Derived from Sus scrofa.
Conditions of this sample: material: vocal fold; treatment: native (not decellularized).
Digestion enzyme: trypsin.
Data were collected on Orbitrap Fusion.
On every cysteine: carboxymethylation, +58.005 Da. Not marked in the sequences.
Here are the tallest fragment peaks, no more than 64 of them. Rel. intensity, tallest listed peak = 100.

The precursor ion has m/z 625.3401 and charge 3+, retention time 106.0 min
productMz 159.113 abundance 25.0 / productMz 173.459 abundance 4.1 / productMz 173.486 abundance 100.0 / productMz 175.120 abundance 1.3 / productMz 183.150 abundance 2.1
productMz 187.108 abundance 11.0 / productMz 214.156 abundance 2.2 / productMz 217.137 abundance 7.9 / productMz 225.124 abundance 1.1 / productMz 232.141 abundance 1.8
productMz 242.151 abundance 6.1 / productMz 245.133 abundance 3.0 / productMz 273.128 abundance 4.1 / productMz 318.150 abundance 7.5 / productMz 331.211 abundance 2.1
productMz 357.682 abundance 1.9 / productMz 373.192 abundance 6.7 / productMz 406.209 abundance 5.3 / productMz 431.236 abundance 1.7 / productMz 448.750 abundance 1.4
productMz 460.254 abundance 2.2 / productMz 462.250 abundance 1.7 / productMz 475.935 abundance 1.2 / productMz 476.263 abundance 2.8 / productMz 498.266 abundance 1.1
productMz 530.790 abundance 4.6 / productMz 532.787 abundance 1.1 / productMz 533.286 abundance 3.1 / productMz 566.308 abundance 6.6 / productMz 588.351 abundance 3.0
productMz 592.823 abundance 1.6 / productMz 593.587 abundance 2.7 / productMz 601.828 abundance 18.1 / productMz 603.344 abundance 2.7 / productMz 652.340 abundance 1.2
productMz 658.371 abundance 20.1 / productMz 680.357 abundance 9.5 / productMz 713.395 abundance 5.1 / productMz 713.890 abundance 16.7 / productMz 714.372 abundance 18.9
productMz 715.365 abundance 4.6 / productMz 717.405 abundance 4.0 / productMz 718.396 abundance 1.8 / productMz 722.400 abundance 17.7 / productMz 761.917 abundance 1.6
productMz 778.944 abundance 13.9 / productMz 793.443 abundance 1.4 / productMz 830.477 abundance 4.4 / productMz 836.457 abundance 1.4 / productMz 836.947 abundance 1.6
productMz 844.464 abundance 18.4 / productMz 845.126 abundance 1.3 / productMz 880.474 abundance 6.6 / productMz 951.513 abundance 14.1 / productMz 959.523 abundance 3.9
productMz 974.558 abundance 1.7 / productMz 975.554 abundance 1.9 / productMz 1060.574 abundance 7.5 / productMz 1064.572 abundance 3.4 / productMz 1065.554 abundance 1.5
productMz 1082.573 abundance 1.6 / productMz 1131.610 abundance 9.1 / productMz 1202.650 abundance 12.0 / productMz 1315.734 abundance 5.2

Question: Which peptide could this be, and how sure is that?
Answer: SVMLQIAATELEKEVGR (very high, 99%)

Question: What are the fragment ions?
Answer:
175.120 → y1
232.141 → y2
331.211 → y3
460.254 → y4
588.351 → y5
830.477 → y7
959.523 → y8
1060.574 → y9
530.790 → y9 2+
1131.610 → y10
566.308 → y10 2+
1202.650 → y11
601.828 → y11 2+
1315.734 → y12
658.371 → y12 2+
722.400 → y13 2+
778.944 → y14 2+
844.464 → y15 2+
187.108 → b2
318.150 → b3
431.236 → b4
592.823 → y11-H2O 2+
713.395 → y13-H2O 2+
713.890 → y13-NH3 2+
159.113 → a2
214.156 → internal-LQ-CO
217.137 → internal-ML-CO
242.151 → internal-LQ
245.133 → internal-ML
373.192 → internal-MLQ